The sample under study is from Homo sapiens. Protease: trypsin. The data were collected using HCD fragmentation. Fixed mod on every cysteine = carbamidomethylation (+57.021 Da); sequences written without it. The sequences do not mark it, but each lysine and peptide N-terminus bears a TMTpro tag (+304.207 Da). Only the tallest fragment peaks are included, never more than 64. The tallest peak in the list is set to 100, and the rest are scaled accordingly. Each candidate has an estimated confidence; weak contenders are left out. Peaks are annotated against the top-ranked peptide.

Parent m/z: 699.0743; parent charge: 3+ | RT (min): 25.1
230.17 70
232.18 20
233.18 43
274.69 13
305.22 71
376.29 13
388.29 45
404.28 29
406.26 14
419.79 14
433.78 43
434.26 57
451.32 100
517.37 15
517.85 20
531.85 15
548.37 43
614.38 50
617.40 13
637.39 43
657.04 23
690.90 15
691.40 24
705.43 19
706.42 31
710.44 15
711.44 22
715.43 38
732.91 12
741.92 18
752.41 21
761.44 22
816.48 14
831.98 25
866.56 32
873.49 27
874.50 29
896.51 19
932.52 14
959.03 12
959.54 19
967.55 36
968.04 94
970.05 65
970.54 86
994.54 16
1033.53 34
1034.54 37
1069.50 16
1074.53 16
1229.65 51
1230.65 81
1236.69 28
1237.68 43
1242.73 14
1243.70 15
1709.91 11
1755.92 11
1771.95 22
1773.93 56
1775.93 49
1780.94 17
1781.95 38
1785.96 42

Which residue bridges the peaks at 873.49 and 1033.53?
A difference of 160.04 is observed; it matches cysteine (C) with carbamidomethylation, residue mass 160.03.

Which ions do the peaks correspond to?
y(1) +K	451.32
y(2) +Y	614.38
y(3) +T	715.43
y(4) +T	816.48
y(5) +G	873.49
y(6) +C	1033.53
y(8) +PV	1229.65
b(1) +E	434.26
b(2) +K	866.56
b(2)^2	433.78
b(4)^2 +PV	531.85
b(7)^2 +CGT	690.90
a(1)	406.26
tag ion	305.22
b(7)^2 iso1	691.40
y(5) iso1	874.50
y(6) iso1	1034.54

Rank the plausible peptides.
EKPVCGTTYK
Confidence: near certain

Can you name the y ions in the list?
y1, y2, y3, y4, y5, y6 and y8.